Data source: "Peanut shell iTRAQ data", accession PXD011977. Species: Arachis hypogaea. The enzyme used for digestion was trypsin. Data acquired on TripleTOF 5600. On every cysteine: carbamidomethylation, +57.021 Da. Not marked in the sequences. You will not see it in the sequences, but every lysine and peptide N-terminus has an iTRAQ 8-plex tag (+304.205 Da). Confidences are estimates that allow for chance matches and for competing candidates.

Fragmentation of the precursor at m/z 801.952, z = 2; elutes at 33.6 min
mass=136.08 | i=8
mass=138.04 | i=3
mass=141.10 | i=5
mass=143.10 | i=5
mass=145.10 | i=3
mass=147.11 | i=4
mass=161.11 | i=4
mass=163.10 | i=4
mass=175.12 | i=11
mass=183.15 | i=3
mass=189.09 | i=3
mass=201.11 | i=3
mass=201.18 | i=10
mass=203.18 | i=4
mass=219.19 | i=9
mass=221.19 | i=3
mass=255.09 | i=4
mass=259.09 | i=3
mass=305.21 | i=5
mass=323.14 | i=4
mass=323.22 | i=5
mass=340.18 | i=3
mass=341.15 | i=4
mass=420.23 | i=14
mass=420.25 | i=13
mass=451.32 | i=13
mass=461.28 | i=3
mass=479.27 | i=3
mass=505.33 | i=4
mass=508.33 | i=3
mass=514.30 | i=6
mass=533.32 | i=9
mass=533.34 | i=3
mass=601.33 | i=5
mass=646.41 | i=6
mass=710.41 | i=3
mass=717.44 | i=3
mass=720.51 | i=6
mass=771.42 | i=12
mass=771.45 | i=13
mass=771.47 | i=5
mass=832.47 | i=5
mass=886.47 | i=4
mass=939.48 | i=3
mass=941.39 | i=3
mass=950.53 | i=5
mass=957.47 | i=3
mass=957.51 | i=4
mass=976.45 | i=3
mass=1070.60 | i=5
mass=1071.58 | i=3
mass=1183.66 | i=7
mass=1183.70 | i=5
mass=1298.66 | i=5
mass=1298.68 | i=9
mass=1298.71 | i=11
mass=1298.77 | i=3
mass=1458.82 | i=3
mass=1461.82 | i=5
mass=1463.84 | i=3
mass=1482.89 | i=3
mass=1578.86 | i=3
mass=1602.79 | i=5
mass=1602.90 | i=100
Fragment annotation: {"175.12": "y(1) +R", "514.30": "y(4) +PLE", "601.33": "y(5) +S", "771.42": "y(7) +GL", "886.47": "y(8) +D", "957.51": "y(9) +A", "1070.60": "y(10) +L", "1183.66": "y(11) +L", "533.32": "b(2) +DL", "646.41": "b(3) +L", "717.44": "b(4) +A", "832.47": "b(5) +D", "939.48": "y(9)-H2O", "505.33": "a(2)", "1602.90": "p", "305.21": "intact tag"}
Candidate: DLLADGLSPLER
Reliability: near certain
Modifications: only the fixed ones | Formula: C63[13C]7H119N18[15N]O23 | Calculated monoisotopic mass: 1601.8931 Da | Intensity explained: 44% | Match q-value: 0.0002 | Residues whose order the peaks leave open: G6-L7, P9-E11